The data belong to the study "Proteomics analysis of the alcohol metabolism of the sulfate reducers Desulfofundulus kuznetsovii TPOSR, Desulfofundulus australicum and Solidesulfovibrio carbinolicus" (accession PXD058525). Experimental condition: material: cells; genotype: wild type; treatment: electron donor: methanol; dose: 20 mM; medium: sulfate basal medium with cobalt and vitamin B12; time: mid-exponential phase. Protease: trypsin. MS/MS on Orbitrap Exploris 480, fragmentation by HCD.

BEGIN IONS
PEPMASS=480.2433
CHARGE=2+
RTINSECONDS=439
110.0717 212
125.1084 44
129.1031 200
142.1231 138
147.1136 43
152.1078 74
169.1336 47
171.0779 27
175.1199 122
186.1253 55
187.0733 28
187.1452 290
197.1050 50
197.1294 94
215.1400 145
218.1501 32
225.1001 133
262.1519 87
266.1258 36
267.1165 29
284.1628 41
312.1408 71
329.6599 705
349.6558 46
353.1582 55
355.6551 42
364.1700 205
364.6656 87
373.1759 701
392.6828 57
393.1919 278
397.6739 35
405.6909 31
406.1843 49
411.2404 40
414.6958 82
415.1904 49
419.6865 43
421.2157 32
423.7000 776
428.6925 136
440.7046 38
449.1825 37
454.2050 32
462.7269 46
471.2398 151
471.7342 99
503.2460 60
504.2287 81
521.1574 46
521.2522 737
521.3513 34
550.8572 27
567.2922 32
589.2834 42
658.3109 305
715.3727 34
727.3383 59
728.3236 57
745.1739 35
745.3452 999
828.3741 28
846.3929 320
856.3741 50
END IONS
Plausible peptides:
- LTSHQMSR (confidence 0.99)
Mods: none
Calculated mass: 958.4654 Da
Bonds covered: 7 of 7
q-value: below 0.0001
Protein match: Histidine kinase (C3Y92_19755, A0A4V0YRC8)
Position in protein: 205-212
Residues the ladder does not order: none
Annotation: immonium H = 110.0717; y1+ = 175.1199; a2+ = 187.1452; internal-SH-CO = 197.1050; b2-H2O+ = 197.1294; b2+ = 215.1400; internal-SH = 225.1001; y2+ = 262.1519; internal-HQ = 266.1258; b3-H2O+ = 284.1628; y5++ = 329.6599; internal-SHQ = 353.1582; y6-H2O++ = 364.1700; y6-NH3++ = 364.6656; y6++ = 373.1759; y3+ = 393.1919; y7-H2O++ = 414.6958; y7-NH3++ = 415.1904; y7++ = 423.7000; internal-TSHQ = 454.2050; precursor-H2O++ = 471.2398; precursor-NH3++ = 471.7342; y4-H2O+ = 503.2460; y4-NH3+ = 504.2287; y4+ = 521.2522; b5+ = 567.2922; y5+ = 658.3109; y6-H2O+ = 727.3383; y6-NH3+ = 728.3236; y6+ = 745.3452; y7-H2O+ = 828.3741; y7+ = 846.3929